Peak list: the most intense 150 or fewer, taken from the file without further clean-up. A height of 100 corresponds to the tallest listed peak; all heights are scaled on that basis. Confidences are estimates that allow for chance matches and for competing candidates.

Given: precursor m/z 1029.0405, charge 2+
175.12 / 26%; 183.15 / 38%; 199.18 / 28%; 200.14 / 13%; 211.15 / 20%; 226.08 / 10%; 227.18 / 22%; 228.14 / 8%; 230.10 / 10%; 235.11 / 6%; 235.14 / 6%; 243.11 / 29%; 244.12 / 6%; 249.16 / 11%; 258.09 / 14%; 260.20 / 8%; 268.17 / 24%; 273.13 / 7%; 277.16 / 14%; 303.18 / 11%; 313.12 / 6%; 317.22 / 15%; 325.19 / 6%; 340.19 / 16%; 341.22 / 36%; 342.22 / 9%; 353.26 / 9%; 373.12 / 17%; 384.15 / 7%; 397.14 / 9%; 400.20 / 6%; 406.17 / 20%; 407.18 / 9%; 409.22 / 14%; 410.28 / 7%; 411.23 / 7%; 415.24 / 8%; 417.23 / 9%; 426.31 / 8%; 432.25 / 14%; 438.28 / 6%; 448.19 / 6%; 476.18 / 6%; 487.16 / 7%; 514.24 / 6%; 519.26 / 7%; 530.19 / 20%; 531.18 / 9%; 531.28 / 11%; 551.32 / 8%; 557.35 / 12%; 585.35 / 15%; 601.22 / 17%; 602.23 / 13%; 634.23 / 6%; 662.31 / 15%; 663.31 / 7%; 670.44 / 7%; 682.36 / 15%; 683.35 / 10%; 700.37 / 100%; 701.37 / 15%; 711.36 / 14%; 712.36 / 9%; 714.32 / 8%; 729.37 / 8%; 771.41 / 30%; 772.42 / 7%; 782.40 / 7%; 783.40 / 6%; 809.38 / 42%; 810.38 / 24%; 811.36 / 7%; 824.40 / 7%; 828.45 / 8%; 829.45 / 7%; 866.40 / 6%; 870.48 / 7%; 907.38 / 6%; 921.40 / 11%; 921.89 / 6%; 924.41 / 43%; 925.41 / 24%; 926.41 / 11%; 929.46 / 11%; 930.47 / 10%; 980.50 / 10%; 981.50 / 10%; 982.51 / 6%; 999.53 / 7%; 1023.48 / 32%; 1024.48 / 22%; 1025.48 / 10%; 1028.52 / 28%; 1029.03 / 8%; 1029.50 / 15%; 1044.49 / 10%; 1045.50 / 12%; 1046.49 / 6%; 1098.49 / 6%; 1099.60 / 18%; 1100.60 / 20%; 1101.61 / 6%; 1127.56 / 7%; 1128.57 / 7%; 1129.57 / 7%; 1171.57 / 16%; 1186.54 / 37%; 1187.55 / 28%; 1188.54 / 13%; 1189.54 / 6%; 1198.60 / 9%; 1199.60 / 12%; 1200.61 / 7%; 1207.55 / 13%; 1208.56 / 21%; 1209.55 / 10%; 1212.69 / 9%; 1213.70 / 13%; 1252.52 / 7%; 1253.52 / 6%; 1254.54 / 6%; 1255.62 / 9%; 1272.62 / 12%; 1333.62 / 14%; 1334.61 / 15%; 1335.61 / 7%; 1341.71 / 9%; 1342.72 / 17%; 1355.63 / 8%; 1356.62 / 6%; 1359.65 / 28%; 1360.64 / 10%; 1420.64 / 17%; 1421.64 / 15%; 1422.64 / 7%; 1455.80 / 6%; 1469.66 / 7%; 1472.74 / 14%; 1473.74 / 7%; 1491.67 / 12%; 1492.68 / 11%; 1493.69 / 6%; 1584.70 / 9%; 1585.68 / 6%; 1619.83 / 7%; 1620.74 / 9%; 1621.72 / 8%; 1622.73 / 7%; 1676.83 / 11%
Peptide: LGPLGFLSTGDEVAPGNN[Deamidated]GLK
Chance of being right: 0.98
Close rivals: nothing close
Elemental formula: C91H145N23O31; Error: +9.1 ppm; Share of listed intensity explained: 19%; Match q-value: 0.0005; Observed mass: 2056.066 Da; Residues the ladder does not order: L1-P3, G10-D11, P15-N17, L20-K21
Ion assignments: 700.37 -> y7; 771.41 -> y8; 1359.65 -> y14; 268.17 -> b3; 1171.57 -> y12; 317.22 -> y3; 701.37 -> y7 isotope; 432.25 -> y4; 1472.74 -> y15; 1272.62 -> y13; 1676.83 -> y17; 683.35 -> y7-NH3; 415.24 -> int PLGF; 260.20 -> y2; 999.53 -> y10; 410.28 -> a5; 870.48 -> y9; 384.15 -> int PGNN[Deamidated]; 772.42 -> y8 isotope; 1473.74 -> y15 isotope; 438.28 -> b5; 325.19 -> int GPLG

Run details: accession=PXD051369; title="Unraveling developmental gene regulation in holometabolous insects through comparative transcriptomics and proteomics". Sample organism: Bombyx mori. Sample conditions: material: whole animal; time: egg, freshly laid (white); stage: egg. Digestion protease: trypsin. MS2 spectra: HCD, acquired on Orbitrap Exploris 480.